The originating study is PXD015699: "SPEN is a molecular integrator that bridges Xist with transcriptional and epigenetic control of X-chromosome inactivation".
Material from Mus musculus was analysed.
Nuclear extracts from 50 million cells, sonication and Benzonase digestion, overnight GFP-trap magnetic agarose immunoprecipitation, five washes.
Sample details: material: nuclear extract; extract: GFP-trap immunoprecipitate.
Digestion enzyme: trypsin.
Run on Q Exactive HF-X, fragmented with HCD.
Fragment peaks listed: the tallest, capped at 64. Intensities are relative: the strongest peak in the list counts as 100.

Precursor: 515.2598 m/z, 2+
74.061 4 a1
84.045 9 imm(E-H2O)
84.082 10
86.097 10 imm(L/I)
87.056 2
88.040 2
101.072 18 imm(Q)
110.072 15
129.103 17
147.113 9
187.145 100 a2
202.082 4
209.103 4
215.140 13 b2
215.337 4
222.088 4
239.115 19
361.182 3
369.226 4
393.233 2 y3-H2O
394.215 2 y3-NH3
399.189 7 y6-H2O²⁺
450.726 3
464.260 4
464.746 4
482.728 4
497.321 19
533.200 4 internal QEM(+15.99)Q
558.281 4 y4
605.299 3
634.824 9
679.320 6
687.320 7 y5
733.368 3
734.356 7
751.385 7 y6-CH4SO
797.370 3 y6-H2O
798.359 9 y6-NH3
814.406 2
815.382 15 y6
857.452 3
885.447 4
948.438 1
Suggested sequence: TIQEM(+15.99)QQK(+8.01)
How sure: 65%
Alternatives: something else, 35%